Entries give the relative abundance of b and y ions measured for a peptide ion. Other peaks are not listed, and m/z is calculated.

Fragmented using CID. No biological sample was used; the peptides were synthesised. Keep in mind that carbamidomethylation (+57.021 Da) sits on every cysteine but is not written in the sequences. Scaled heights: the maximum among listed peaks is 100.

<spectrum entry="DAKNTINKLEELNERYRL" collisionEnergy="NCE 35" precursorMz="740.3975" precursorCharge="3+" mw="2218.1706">
<peaks>
<peak mz="215.108" intensity="1" annotation="b4++"/>
<peak mz="226.137" intensity="1" annotation="y3++"/>
<peak mz="288.203" intensity="1" annotation="y2"/>
<peak mz="304.187" intensity="3" annotation="y4++"/>
<peak mz="315.166" intensity="1" annotation="b3"/>
<peak mz="322.174" intensity="1" annotation="b6++"/>
<peak mz="379.196" intensity="1" annotation="b7++"/>
<peak mz="425.730" intensity="2" annotation="y6++"/>
<peak mz="429.209" intensity="4" annotation="b4"/>
<peak mz="443.243" intensity="1" annotation="b8++"/>
<peak mz="451.266" intensity="2" annotation="y3"/>
<peak mz="482.272" intensity="11" annotation="y7++"/>
<peak mz="530.257" intensity="2" annotation="b5"/>
<peak mz="546.793" intensity="11" annotation="y8++"/>
<peak mz="564.306" intensity="2" annotation="b10++"/>
<peak mz="607.367" intensity="3" annotation="y4"/>
<peak mz="611.315" intensity="4" annotation="y9++"/>
<peak mz="628.828" intensity="3" annotation="b11++"/>
<peak mz="643.341" intensity="3" annotation="b6"/>
<peak mz="667.857" intensity="7" annotation="y10++"/>
<peak mz="731.904" intensity="16" annotation="y11++"/>
<peak mz="742.391" intensity="1" annotation="b13++"/>
<peak mz="757.384" intensity="1" annotation="b7"/>
<peak mz="788.926" intensity="24" annotation="y12++"/>
<peak mz="806.912" intensity="1" annotation="b14++"/>
<peak mz="845.468" intensity="24" annotation="y13++"/>
<peak mz="850.453" intensity="1" annotation="y6"/>
<peak mz="885.479" intensity="2" annotation="b8"/>
<peak mz="895.992" intensity="55" annotation="y14++"/>
<peak mz="953.013" intensity="100" annotation="y15++"/>
<peak mz="963.537" intensity="1" annotation="y7"/>
<peak mz="966.495" intensity="1" annotation="b16++"/>
<peak mz="998.563" intensity="1" annotation="b9"/>
<peak mz="1017.061" intensity="7" annotation="y16++"/>
<peak mz="1044.545" intensity="1" annotation="b17++"/>
<peak mz="1052.579" intensity="1" annotation="y17++"/>
<peak mz="1092.580" intensity="1" annotation="y8"/>
<peak mz="1127.605" intensity="2" annotation="b10"/>
<peak mz="1221.622" intensity="1" annotation="y9"/>
<peak mz="1256.648" intensity="2" annotation="b11"/>
<peak mz="1334.706" intensity="1" annotation="y10"/>
<peak mz="1462.801" intensity="1" annotation="y11"/>
<peak mz="1483.775" intensity="1" annotation="b13"/>
<peak mz="1576.844" intensity="1" annotation="y12"/>
<peak mz="1612.818" intensity="1" annotation="b14"/>
</peaks>
</spectrum>

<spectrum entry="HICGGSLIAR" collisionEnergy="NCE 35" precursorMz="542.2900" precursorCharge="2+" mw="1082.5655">
<peaks>
<peak mz="175.119" intensity="2" annotation="y1"/>
<peak mz="246.156" intensity="2" annotation="y2"/>
<peak mz="251.150" intensity="26" annotation="b2"/>
<peak mz="263.116" intensity="1" annotation="b5++"/>
<peak mz="280.182" intensity="1" annotation="y5++"/>
<peak mz="359.240" intensity="1" annotation="y3"/>
<peak mz="363.174" intensity="2" annotation="b7++"/>
<peak mz="411.181" intensity="3" annotation="b3"/>
<peak mz="417.219" intensity="2" annotation="y8++"/>
<peak mz="419.716" intensity="2" annotation="b8++"/>
<peak mz="455.234" intensity="2" annotation="b9++"/>
<peak mz="468.202" intensity="4" annotation="b4"/>
<peak mz="472.324" intensity="2" annotation="y4"/>
<peak mz="473.761" intensity="6" annotation="y9++"/>
<peak mz="525.224" intensity="8" annotation="b5"/>
<peak mz="559.356" intensity="1" annotation="y5"/>
<peak mz="612.256" intensity="1" annotation="b6"/>
<peak mz="616.378" intensity="2" annotation="y6"/>
<peak mz="673.399" intensity="15" annotation="y7"/>
<peak mz="725.340" intensity="1" annotation="b7"/>
<peak mz="833.430" intensity="100" annotation="y8"/>
<peak mz="838.424" intensity="3" annotation="b8"/>
<peak mz="909.461" intensity="2" annotation="b9"/>
<peak mz="946.514" intensity="14" annotation="y9"/>
</peaks>
</spectrum>

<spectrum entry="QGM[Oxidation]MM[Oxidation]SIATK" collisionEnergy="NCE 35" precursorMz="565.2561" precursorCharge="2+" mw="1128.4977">
<peaks>
<peak mz="186.087" intensity="5" annotation="b2"/>
<peak mz="248.160" intensity="35" annotation="y2"/>
<peak mz="260.160" intensity="8" annotation="y5++"/>
<peak mz="319.198" intensity="100" annotation="y3"/>
<peak mz="333.123" intensity="7" annotation="b3"/>
<peak mz="399.198" intensity="9" annotation="y7++"/>
<peak mz="432.282" intensity="27" annotation="y4"/>
<peak mz="464.163" intensity="9" annotation="b4"/>
<peak mz="501.227" intensity="71" annotation="y9++"/>
<peak mz="519.314" intensity="99" annotation="y5"/>
<peak mz="611.199" intensity="3" annotation="b5"/>
<peak mz="666.349" intensity="44" annotation="y6"/>
<peak mz="698.231" intensity="8" annotation="b6"/>
<peak mz="797.390" intensity="47" annotation="y7"/>
<peak mz="811.315" intensity="8" annotation="b7"/>
<peak mz="882.352" intensity="9" annotation="b8"/>
<peak mz="944.425" intensity="19" annotation="y8"/>
<peak mz="983.399" intensity="24" annotation="b9"/>
<peak mz="1001.446" intensity="21" annotation="y9"/>
</peaks>
</spectrum>

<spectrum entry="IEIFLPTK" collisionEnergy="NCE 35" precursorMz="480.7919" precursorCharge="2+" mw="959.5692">
<peaks>
<peak mz="147.113" intensity="1" annotation="y1"/>
<peak mz="243.134" intensity="49" annotation="b2"/>
<peak mz="248.160" intensity="1" annotation="y2"/>
<peak mz="303.186" intensity="1" annotation="y5++"/>
<peak mz="345.213" intensity="8" annotation="y3"/>
<peak mz="356.218" intensity="9" annotation="b3"/>
<peak mz="359.729" intensity="2" annotation="y6++"/>
<peak mz="424.250" intensity="1" annotation="y7++"/>
<peak mz="458.297" intensity="7" annotation="y4"/>
<peak mz="503.286" intensity="3" annotation="b4"/>
<peak mz="605.366" intensity="28" annotation="y5"/>
<peak mz="616.370" intensity="3" annotation="b5"/>
<peak mz="713.423" intensity="1" annotation="b6"/>
<peak mz="718.450" intensity="100" annotation="y6"/>
<peak mz="814.471" intensity="1" annotation="b7"/>
<peak mz="847.492" intensity="7" annotation="y7"/>
</peaks>
</spectrum>

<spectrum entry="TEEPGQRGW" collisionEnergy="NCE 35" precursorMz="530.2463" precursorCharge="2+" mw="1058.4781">
<peaks>
<peak mz="205.097" intensity="2" annotation="y1"/>
<peak mz="231.098" intensity="33" annotation="b2"/>
<peak mz="262.119" intensity="3" annotation="y2"/>
<peak mz="273.643" intensity="1" annotation="y4++"/>
<peak mz="302.154" intensity="3" annotation="y5++"/>
<peak mz="350.680" intensity="10" annotation="y6++"/>
<peak mz="360.140" intensity="34" annotation="b3"/>
<peak mz="399.691" intensity="1" annotation="b7++"/>
<peak mz="415.201" intensity="12" annotation="y7++"/>
<peak mz="418.220" intensity="7" annotation="y3"/>
<peak mz="428.201" intensity="1" annotation="b8++"/>
<peak mz="457.193" intensity="1" annotation="b4"/>
<peak mz="479.723" intensity="1" annotation="y8++"/>
<peak mz="514.214" intensity="1" annotation="b5"/>
<peak mz="546.278" intensity="2" annotation="y4"/>
<peak mz="603.300" intensity="5" annotation="y5"/>
<peak mz="642.273" intensity="2" annotation="b6"/>
<peak mz="700.353" intensity="100" annotation="y6"/>
<peak mz="798.374" intensity="3" annotation="b7"/>
<peak mz="829.395" intensity="29" annotation="y7"/>
<peak mz="855.396" intensity="2" annotation="b8"/>
<peak mz="958.438" intensity="1" annotation="y8"/>
</peaks>
</spectrum>

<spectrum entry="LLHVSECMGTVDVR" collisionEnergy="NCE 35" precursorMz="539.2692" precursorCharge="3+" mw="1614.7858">
<peaks>
<peak mz="175.119" intensity="4" annotation="y1"/>
<peak mz="195.111" intensity="1" annotation="y3++"/>
<peak mz="227.175" intensity="3" annotation="b2"/>
<peak mz="232.155" intensity="1" annotation="b4++"/>
<peak mz="244.645" intensity="4" annotation="y4++"/>
<peak mz="274.187" intensity="100" annotation="y2"/>
<peak mz="295.169" intensity="5" annotation="y5++"/>
<peak mz="323.680" intensity="7" annotation="y6++"/>
<peak mz="340.192" intensity="3" annotation="b6++"/>
<peak mz="364.234" intensity="13" annotation="b3"/>
<peak mz="389.200" intensity="44" annotation="y7++"/>
<peak mz="389.214" intensity="44" annotation="y3"/>
<peak mz="420.208" intensity="85" annotation="b7++"/>
<peak mz="463.303" intensity="17" annotation="b4"/>
<peak mz="469.215" intensity="9" annotation="y8++"/>
<peak mz="485.728" intensity="65" annotation="b8++"/>
<peak mz="488.283" intensity="46" annotation="y4"/>
<peak mz="514.239" intensity="38" annotation="b9++"/>
<peak mz="533.736" intensity="26" annotation="y9++"/>
<peak mz="550.335" intensity="11" annotation="b5"/>
<peak mz="564.762" intensity="42" annotation="b10++"/>
<peak mz="577.252" intensity="3" annotation="y10++"/>
<peak mz="589.330" intensity="23" annotation="y5"/>
<peak mz="614.297" intensity="11" annotation="b11++"/>
<peak mz="626.787" intensity="2" annotation="y11++"/>
<peak mz="646.352" intensity="71" annotation="y6"/>
<peak mz="671.810" intensity="42" annotation="b12++"/>
<peak mz="679.377" intensity="17" annotation="b6"/>
<peak mz="695.316" intensity="6" annotation="y12++"/>
<peak mz="721.344" intensity="8" annotation="b13++"/>
<peak mz="751.858" intensity="2" annotation="y13++"/>
<peak mz="777.392" intensity="10" annotation="y7"/>
<peak mz="839.408" intensity="41" annotation="b7"/>
<peak mz="937.423" intensity="1" annotation="y8"/>
<peak mz="970.448" intensity="20" annotation="b8"/>
<peak mz="1027.470" intensity="4" annotation="b9"/>
<peak mz="1128.518" intensity="1" annotation="b10"/>
</peaks>
</spectrum>

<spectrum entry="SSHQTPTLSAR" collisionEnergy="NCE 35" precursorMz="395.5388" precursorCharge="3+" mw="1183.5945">
<peaks>
<peak mz="167.098" intensity="1" annotation="y3++"/>
<peak mz="175.071" intensity="6" annotation="b2"/>
<peak mz="175.119" intensity="6" annotation="y1"/>
<peak mz="223.640" intensity="13" annotation="y4++"/>
<peak mz="246.156" intensity="12" annotation="y2"/>
<peak mz="271.122" intensity="14" annotation="b5++"/>
<peak mz="312.130" intensity="6" annotation="b3"/>
<peak mz="319.648" intensity="13" annotation="b6++"/>
<peak mz="322.690" intensity="77" annotation="y6++"/>
<peak mz="333.188" intensity="100" annotation="y3"/>
<peak mz="370.172" intensity="58" annotation="b7++"/>
<peak mz="426.714" intensity="34" annotation="b8++"/>
<peak mz="437.243" intensity="1" annotation="y8++"/>
<peak mz="440.189" intensity="4" annotation="b4"/>
<peak mz="446.272" intensity="70" annotation="y4"/>
<peak mz="470.230" intensity="7" annotation="b9++"/>
<peak mz="505.749" intensity="2" annotation="b10++"/>
<peak mz="505.773" intensity="2" annotation="y9++"/>
<peak mz="541.237" intensity="40" annotation="b5"/>
<peak mz="547.320" intensity="15" annotation="y5"/>
<peak mz="549.289" intensity="1" annotation="y10++"/>
<peak mz="638.289" intensity="1" annotation="b6"/>
<peak mz="644.373" intensity="12" annotation="y6"/>
<peak mz="739.337" intensity="10" annotation="b7"/>
<peak mz="852.421" intensity="1" annotation="b8"/>
</peaks>
</spectrum>

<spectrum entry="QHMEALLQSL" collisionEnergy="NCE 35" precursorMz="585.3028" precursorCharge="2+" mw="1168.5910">
<peaks>
<peak mz="219.134" intensity="40" annotation="y2"/>
<peak mz="266.125" intensity="2" annotation="b2"/>
<peak mz="347.193" intensity="32" annotation="y3"/>
<peak mz="397.165" intensity="4" annotation="b3"/>
<peak mz="412.210" intensity="21" annotation="b7++"/>
<peak mz="460.277" intensity="43" annotation="y4"/>
<peak mz="476.239" intensity="41" annotation="b8++"/>
<peak mz="519.755" intensity="100" annotation="b9++"/>
<peak mz="526.208" intensity="5" annotation="b4"/>
<peak mz="573.361" intensity="10" annotation="y5"/>
<peak mz="597.245" intensity="10" annotation="b5"/>
<peak mz="644.398" intensity="5" annotation="y6"/>
<peak mz="710.329" intensity="71" annotation="b6"/>
<peak mz="773.440" intensity="2" annotation="y7"/>
<peak mz="823.413" intensity="59" annotation="b7"/>
<peak mz="904.481" intensity="2" annotation="y8"/>
<peak mz="951.472" intensity="92" annotation="b8"/>
<peak mz="1038.504" intensity="7" annotation="b9"/>
<peak mz="1041.540" intensity="1" annotation="y9"/>
</peaks>
</spectrum>

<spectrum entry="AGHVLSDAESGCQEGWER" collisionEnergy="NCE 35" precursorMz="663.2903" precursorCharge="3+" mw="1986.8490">
<peaks>
<peak mz="266.125" intensity="2" annotation="b3"/>
<peak mz="274.135" intensity="1" annotation="y4++"/>
<peak mz="283.158" intensity="1" annotation="b6++"/>
<peak mz="304.162" intensity="31" annotation="y2"/>
<peak mz="338.656" intensity="1" annotation="y5++"/>
<peak mz="365.193" intensity="4" annotation="b4"/>
<peak mz="376.190" intensity="3" annotation="b8++"/>
<peak mz="402.685" intensity="10" annotation="y6++"/>
<peak mz="440.712" intensity="12" annotation="b9++"/>
<peak mz="478.277" intensity="9" annotation="b5"/>
<peak mz="482.701" intensity="22" annotation="y7++"/>
<peak mz="484.228" intensity="20" annotation="b10++"/>
<peak mz="490.241" intensity="23" annotation="y3"/>
<peak mz="511.211" intensity="28" annotation="y8++"/>
<peak mz="512.738" intensity="13" annotation="b11++"/>
<peak mz="547.262" intensity="82" annotation="y4"/>
<peak mz="554.727" intensity="75" annotation="y9++"/>
<peak mz="565.309" intensity="5" annotation="b6"/>
<peak mz="592.754" intensity="37" annotation="b12++"/>
<peak mz="619.249" intensity="18" annotation="y10++"/>
<peak mz="654.767" intensity="12" annotation="y11++"/>
<peak mz="656.783" intensity="1" annotation="b13++"/>
<peak mz="676.305" intensity="49" annotation="y5"/>
<peak mz="680.336" intensity="9" annotation="b7"/>
<peak mz="721.304" intensity="100" annotation="b14++"/>
<peak mz="749.815" intensity="30" annotation="b15++"/>
<peak mz="751.373" intensity="22" annotation="b8"/>
<peak mz="755.797" intensity="6" annotation="y13++"/>
<peak mz="804.363" intensity="37" annotation="y6"/>
<peak mz="812.339" intensity="4" annotation="y14++"/>
<peak mz="880.416" intensity="47" annotation="b9"/>
<peak mz="907.376" intensity="55" annotation="b17++"/>
<peak mz="930.402" intensity="1" annotation="y16++"/>
<peak mz="958.913" intensity="2" annotation="y17++"/>
<peak mz="964.394" intensity="20" annotation="y7"/>
<peak mz="967.448" intensity="19" annotation="b10"/>
<peak mz="1021.416" intensity="21" annotation="y8"/>
<peak mz="1024.469" intensity="9" annotation="b11"/>
<peak mz="1108.448" intensity="14" annotation="y9"/>
<peak mz="1184.500" intensity="4" annotation="b12"/>
<peak mz="1237.490" intensity="1" annotation="y10"/>
<peak mz="1312.559" intensity="1" annotation="b13"/>
<peak mz="1423.554" intensity="1" annotation="y12"/>
<peak mz="1441.601" intensity="1" annotation="b14"/>
<peak mz="1498.623" intensity="1" annotation="b15"/>
</peaks>
</spectrum>

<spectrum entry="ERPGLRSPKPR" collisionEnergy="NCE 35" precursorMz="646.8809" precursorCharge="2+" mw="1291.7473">
<peaks>
<peak mz="272.172" intensity="2" annotation="y2"/>
<peak mz="286.151" intensity="9" annotation="b2"/>
<peak mz="355.209" intensity="1" annotation="b6++"/>
<peak mz="370.730" intensity="1" annotation="y6++"/>
<peak mz="383.204" intensity="1" annotation="b3"/>
<peak mz="400.267" intensity="1" annotation="y3"/>
<peak mz="440.225" intensity="1" annotation="b4"/>
<peak mz="497.319" intensity="9" annotation="y4"/>
<peak mz="504.309" intensity="19" annotation="y9++"/>
<peak mz="511.299" intensity="10" annotation="b9++"/>
<peak mz="553.309" intensity="6" annotation="b5"/>
<peak mz="559.825" intensity="25" annotation="b10++"/>
<peak mz="582.360" intensity="100" annotation="y10++"/>
<peak mz="584.352" intensity="8" annotation="y5"/>
<peak mz="709.410" intensity="8" annotation="b6"/>
<peak mz="740.453" intensity="1" annotation="y6"/>
<peak mz="796.442" intensity="1" annotation="b7"/>
<peak mz="853.537" intensity="1" annotation="y7"/>
<peak mz="893.495" intensity="1" annotation="b8"/>
<peak mz="910.558" intensity="1" annotation="y8"/>
<peak mz="1007.611" intensity="23" annotation="y9"/>
<peak mz="1021.590" intensity="1" annotation="b9"/>
<peak mz="1118.643" intensity="3" annotation="b10"/>
</peaks>
</spectrum>

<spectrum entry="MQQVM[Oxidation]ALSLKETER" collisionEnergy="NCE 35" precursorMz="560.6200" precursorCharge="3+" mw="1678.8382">
<peaks>
<peak mz="175.119" intensity="1" annotation="y1"/>
<peak mz="260.106" intensity="15" annotation="b2"/>
<peak mz="304.162" intensity="1" annotation="y2"/>
<peak mz="331.677" intensity="1" annotation="y5++"/>
<peak mz="388.165" intensity="9" annotation="b3"/>
<peak mz="388.219" intensity="9" annotation="y6++"/>
<peak mz="405.209" intensity="1" annotation="y3"/>
<peak mz="431.735" intensity="8" annotation="y7++"/>
<peak mz="487.233" intensity="2" annotation="b4"/>
<peak mz="488.277" intensity="2" annotation="y8++"/>
<peak mz="523.796" intensity="3" annotation="y9++"/>
<peak mz="534.252" intensity="3" annotation="y4"/>
<peak mz="597.313" intensity="14" annotation="y10++"/>
<peak mz="638.325" intensity="1" annotation="b11++"/>
<peak mz="646.848" intensity="38" annotation="y11++"/>
<peak mz="662.347" intensity="2" annotation="y5"/>
<peak mz="705.306" intensity="1" annotation="b6"/>
<peak mz="710.877" intensity="100" annotation="y12++"/>
<peak mz="774.906" intensity="20" annotation="y13++"/>
<peak mz="775.431" intensity="20" annotation="y6"/>
<peak mz="818.390" intensity="1" annotation="b7"/>
<peak mz="862.463" intensity="1" annotation="y7"/>
<peak mz="905.422" intensity="1" annotation="b8"/>
<peak mz="1018.506" intensity="1" annotation="b9"/>
<peak mz="1193.620" intensity="1" annotation="y10"/>
</peaks>
</spectrum>

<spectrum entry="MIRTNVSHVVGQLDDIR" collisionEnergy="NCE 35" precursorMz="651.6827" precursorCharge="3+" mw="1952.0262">
<peaks>
<peak mz="201.120" intensity="1" annotation="b3++"/>
<peak mz="202.119" intensity="1" annotation="y3++"/>
<peak mz="245.132" intensity="3" annotation="b2"/>
<peak mz="288.203" intensity="41" annotation="y2"/>
<peak mz="316.174" intensity="1" annotation="y5++"/>
<peak mz="358.200" intensity="1" annotation="b6++"/>
<peak mz="380.203" intensity="1" annotation="y6++"/>
<peak mz="401.233" intensity="2" annotation="b3"/>
<peak mz="403.230" intensity="4" annotation="y3"/>
<peak mz="408.714" intensity="1" annotation="y7++"/>
<peak mz="458.248" intensity="2" annotation="y8++"/>
<peak mz="470.245" intensity="36" annotation="b8++"/>
<peak mz="502.281" intensity="3" annotation="b4"/>
<peak mz="507.783" intensity="2" annotation="y9++"/>
<peak mz="518.257" intensity="6" annotation="y4"/>
<peak mz="519.779" intensity="64" annotation="b9++"/>
<peak mz="569.313" intensity="24" annotation="b10++"/>
<peak mz="576.312" intensity="9" annotation="y10++"/>
<peak mz="597.824" intensity="12" annotation="b11++"/>
<peak mz="616.324" intensity="5" annotation="b5"/>
<peak mz="619.828" intensity="12" annotation="y11++"/>
<peak mz="631.341" intensity="9" annotation="y5"/>
<peak mz="661.854" intensity="7" annotation="b12++"/>
<peak mz="669.362" intensity="1" annotation="y12++"/>
<peak mz="715.392" intensity="5" annotation="b6"/>
<peak mz="718.396" intensity="10" annotation="b13++"/>
<peak mz="726.384" intensity="2" annotation="y13++"/>
<peak mz="759.400" intensity="7" annotation="y6"/>
<peak mz="802.424" intensity="12" annotation="b7"/>
<peak mz="816.421" intensity="36" annotation="y7"/>
<peak mz="833.422" intensity="100" annotation="b15++"/>
<peak mz="854.958" intensity="11" annotation="y15++"/>
<peak mz="889.965" intensity="5" annotation="b16++"/>
<peak mz="911.500" intensity="1" annotation="y16++"/>
<peak mz="915.489" intensity="42" annotation="y8"/>
<peak mz="939.483" intensity="6" annotation="b8"/>
<peak mz="1014.558" intensity="10" annotation="y9"/>
<peak mz="1038.551" intensity="3" annotation="b9"/>
<peak mz="1137.620" intensity="3" annotation="b10"/>
<peak mz="1151.617" intensity="1" annotation="y10"/>
<peak mz="1194.641" intensity="1" annotation="b11"/>
<peak mz="1238.649" intensity="1" annotation="y11"/>
<peak mz="1337.717" intensity="1" annotation="y12"/>
</peaks>
</spectrum>

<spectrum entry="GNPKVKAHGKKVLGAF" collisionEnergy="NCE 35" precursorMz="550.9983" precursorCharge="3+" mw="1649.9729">
<peaks>
<peak mz="166.086" intensity="4" annotation="y1"/>
<peak mz="172.072" intensity="3" annotation="b2"/>
<peak mz="199.113" intensity="1" annotation="b4++"/>
<peak mz="237.123" intensity="3" annotation="y2"/>
<peak mz="269.124" intensity="1" annotation="b3"/>
<peak mz="294.145" intensity="1" annotation="y3"/>
<peak mz="348.214" intensity="1" annotation="b7++"/>
<peak mz="397.219" intensity="2" annotation="b4"/>
<peak mz="407.229" intensity="1" annotation="y4"/>
<peak mz="410.258" intensity="3" annotation="y8++"/>
<peak mz="416.743" intensity="8" annotation="b8++"/>
<peak mz="445.254" intensity="3" annotation="b9++"/>
<peak mz="478.787" intensity="10" annotation="y9++"/>
<peak mz="496.288" intensity="100" annotation="b5"/>
<peak mz="506.297" intensity="3" annotation="y5"/>
<peak mz="509.301" intensity="6" annotation="b10++"/>
<peak mz="514.306" intensity="9" annotation="y10++"/>
<peak mz="573.349" intensity="2" annotation="b11++"/>
<peak mz="578.353" intensity="8" annotation="y11++"/>
<peak mz="622.883" intensity="7" annotation="b12++"/>
<peak mz="624.383" intensity="2" annotation="b6"/>
<peak mz="627.888" intensity="30" annotation="y12++"/>
<peak mz="634.392" intensity="4" annotation="y6"/>
<peak mz="679.425" intensity="10" annotation="b13++"/>
<peak mz="691.935" intensity="12" annotation="y13++"/>
<peak mz="695.420" intensity="2" annotation="b7"/>
<peak mz="707.936" intensity="13" annotation="b14++"/>
<peak mz="740.462" intensity="93" annotation="y14++"/>
<peak mz="743.454" intensity="51" annotation="b15++"/>
<peak mz="762.487" intensity="3" annotation="y7"/>
<peak mz="819.509" intensity="7" annotation="y8"/>
<peak mz="832.479" intensity="2" annotation="b8"/>
<peak mz="889.500" intensity="1" annotation="b9"/>
<peak mz="956.568" intensity="1" annotation="y9"/>
<peak mz="1017.595" intensity="1" annotation="b10"/>
<peak mz="1027.605" intensity="1" annotation="y10"/>
<peak mz="1155.700" intensity="1" annotation="y11"/>
<peak mz="1254.768" intensity="1" annotation="y12"/>
</peaks>
</spectrum>

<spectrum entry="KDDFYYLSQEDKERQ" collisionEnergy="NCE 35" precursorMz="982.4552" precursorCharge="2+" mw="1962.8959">
<peaks>
<peak mz="303.178" intensity="7" annotation="y2"/>
<peak mz="359.156" intensity="8" annotation="b3"/>
<peak mz="432.220" intensity="13" annotation="y3"/>
<peak mz="473.221" intensity="1" annotation="b7++"/>
<peak mz="506.225" intensity="3" annotation="b4"/>
<peak mz="510.241" intensity="1" annotation="y8++"/>
<peak mz="560.315" intensity="69" annotation="y4"/>
<peak mz="566.783" intensity="2" annotation="y9++"/>
<peak mz="645.288" intensity="1" annotation="b10++"/>
<peak mz="648.315" intensity="6" annotation="y10++"/>
<peak mz="669.288" intensity="16" annotation="b5"/>
<peak mz="675.342" intensity="24" annotation="y5"/>
<peak mz="729.847" intensity="6" annotation="y11++"/>
<peak mz="803.381" intensity="46" annotation="y12++"/>
<peak mz="804.385" intensity="37" annotation="y6"/>
<peak mz="831.370" intensity="2" annotation="b13++"/>
<peak mz="832.351" intensity="21" annotation="b6"/>
<peak mz="860.894" intensity="97" annotation="y13++"/>
<peak mz="909.421" intensity="92" annotation="b14++"/>
<peak mz="918.408" intensity="83" annotation="y14++"/>
<peak mz="932.443" intensity="24" annotation="y7"/>
<peak mz="945.435" intensity="41" annotation="b7"/>
<peak mz="1019.475" intensity="100" annotation="y8"/>
<peak mz="1032.467" intensity="10" annotation="b8"/>
<peak mz="1132.559" intensity="68" annotation="y9"/>
<peak mz="1160.526" intensity="8" annotation="b9"/>
<peak mz="1289.568" intensity="12" annotation="b10"/>
<peak mz="1295.623" intensity="66" annotation="y10"/>
<peak mz="1404.595" intensity="44" annotation="b11"/>
<peak mz="1458.686" intensity="23" annotation="y11"/>
<peak mz="1532.690" intensity="5" annotation="b12"/>
<peak mz="1605.754" intensity="17" annotation="y12"/>
<peak mz="1661.733" intensity="7" annotation="b13"/>
<peak mz="1720.781" intensity="4" annotation="y13"/>
<peak mz="1817.834" intensity="1" annotation="b14"/>
<peak mz="1835.808" intensity="1" annotation="y14"/>
</peaks>
</spectrum>